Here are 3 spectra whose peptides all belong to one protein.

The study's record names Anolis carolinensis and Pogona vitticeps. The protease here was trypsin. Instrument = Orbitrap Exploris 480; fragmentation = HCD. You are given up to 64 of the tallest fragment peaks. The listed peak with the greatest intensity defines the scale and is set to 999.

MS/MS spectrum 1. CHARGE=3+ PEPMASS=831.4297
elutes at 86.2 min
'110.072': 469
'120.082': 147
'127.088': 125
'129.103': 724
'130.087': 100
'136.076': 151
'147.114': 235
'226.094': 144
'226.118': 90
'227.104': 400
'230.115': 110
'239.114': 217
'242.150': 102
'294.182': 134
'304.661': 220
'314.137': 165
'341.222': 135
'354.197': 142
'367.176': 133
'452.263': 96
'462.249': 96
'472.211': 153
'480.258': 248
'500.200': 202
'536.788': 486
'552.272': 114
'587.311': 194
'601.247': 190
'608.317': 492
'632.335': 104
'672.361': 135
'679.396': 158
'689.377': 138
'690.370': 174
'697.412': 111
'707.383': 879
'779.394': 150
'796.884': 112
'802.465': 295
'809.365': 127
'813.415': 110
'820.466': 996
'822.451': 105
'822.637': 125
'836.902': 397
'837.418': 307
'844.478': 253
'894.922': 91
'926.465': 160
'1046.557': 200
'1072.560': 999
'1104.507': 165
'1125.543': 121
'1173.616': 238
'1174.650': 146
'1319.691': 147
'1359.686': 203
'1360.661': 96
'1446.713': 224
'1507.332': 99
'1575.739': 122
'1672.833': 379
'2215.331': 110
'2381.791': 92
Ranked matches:
#1 HTQIQVLPESGETPMFKQFFK - 99%
Peak assignments: imm(H) 110.072, imm(F) 120.082, y1-H2O 129.103, y1-NH3 130.087, y1 147.114, int. PE 227.104, int. TQ 230.115, b2 239.114, int. QI 242.150, y2 294.182, b5 2+ 304.661, int. PES 314.137, b6 2+ 354.197, b3 367.176, a4 452.263, b4-H2O 462.249, b4 480.258, int. PESGE 500.200, y8 2+ 536.788, y4-NH3 552.272, y9 2+ 587.311, int. PESGET 601.247, b5 608.317, b6-H2O 689.377, b6-NH3 690.370, y5 697.412, b6 707.383, int. PMFKQF 779.394, b7-H2O 802.465, b7 820.466, y14 2+ 836.902, y6 844.478, b9 1046.557, y8 1072.560, y9 1173.616, y11 1359.686, y12 1446.713, y13 1575.739, y14 1672.833

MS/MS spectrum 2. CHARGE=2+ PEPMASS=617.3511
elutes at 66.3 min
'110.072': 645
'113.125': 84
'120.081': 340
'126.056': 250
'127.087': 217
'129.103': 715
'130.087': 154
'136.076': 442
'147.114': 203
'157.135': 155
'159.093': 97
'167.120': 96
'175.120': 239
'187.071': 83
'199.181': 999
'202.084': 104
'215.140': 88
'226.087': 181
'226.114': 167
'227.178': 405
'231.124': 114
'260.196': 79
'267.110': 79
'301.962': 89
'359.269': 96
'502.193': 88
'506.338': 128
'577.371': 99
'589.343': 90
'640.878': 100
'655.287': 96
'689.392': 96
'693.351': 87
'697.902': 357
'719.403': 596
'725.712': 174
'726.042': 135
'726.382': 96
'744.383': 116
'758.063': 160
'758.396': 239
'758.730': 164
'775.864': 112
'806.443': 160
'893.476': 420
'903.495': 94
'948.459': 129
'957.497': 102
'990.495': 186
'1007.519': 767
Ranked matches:
#1 LLNSNDAFVLK - 99%
Peak assignments: imm(F) 120.081, y1-H2O 129.103, y1-NH3 130.087, y1 147.114, a2 199.181, b2 227.178, y2 260.196, y3 359.269, y4 506.338, y5 577.371, y7 806.443, y8 893.476, y9-NH3 990.495, y9 1007.519

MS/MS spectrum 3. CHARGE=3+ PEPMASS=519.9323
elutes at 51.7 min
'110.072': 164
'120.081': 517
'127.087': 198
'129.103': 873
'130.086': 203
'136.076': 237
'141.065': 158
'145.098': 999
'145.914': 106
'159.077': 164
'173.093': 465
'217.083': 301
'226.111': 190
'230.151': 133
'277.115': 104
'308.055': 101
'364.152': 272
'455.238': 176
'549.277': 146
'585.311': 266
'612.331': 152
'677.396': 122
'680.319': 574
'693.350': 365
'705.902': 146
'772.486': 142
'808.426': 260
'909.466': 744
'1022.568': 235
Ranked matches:
#1 TASEFITKMNYPR - 99%
Peak assignments: imm(F) 120.081, imm(Y) 136.076, int. AS-H2O 141.065, a2 145.098, int. AS 159.077, b2 173.093, int. SE 217.083, int. TK 230.151, int. SEF 364.152, y7 2+ 455.238, y4 549.277, y9 2+ 585.311, y5 680.319, y11 2+ 693.350, y6 808.426, y7 909.466

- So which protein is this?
  Gelsolin (GSN, A0ABM5F7C1, Pogona vitticeps).

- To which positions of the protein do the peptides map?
  TASEFITKMNYPR (332-344), HTQIQVLPESGETPMFKQFFK (345-365), LLNSNDAFVLK (558-568).

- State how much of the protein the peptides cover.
  Of the 753 residues in the protein, the peptides cover 45, or 6%.